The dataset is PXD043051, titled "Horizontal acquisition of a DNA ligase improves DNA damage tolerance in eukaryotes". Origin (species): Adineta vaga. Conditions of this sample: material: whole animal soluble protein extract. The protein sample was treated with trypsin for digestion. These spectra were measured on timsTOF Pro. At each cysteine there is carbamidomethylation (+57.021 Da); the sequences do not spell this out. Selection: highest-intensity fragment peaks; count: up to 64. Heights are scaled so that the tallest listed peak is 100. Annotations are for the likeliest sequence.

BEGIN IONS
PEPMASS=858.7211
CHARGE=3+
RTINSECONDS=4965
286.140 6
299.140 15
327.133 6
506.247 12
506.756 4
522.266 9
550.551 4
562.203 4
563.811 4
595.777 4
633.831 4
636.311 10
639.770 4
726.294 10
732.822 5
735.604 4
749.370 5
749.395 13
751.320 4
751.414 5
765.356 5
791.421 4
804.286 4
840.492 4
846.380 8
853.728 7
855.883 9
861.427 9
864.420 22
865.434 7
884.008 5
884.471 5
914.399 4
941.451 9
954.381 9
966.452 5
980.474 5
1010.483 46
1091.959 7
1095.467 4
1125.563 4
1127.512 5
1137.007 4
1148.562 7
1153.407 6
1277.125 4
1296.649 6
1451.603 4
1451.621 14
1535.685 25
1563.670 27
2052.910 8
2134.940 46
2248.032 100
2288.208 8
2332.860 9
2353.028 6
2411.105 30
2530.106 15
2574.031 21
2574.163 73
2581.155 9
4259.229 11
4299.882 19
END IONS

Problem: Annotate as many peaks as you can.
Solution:
y(4): 522.266
y(5): 636.311
y(6): 749.395
y(7): 864.420
y(8)++: 506.247
y(17)++: 1010.483
y(18): 2134.940
y(19): 2248.032
y(20): 2411.105
b(2): 327.133
b(10)++: 639.770
b(13): 1563.670
b(14)++: 855.883
b(17): 2052.910
b(19)-NH3++: 1127.512
a(2): 299.140
a(13): 1535.685
precursor: 2574.163
DGI internal: 286.140

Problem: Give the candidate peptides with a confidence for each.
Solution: YYIDCTHPVEDGIFDLNAFER (99%)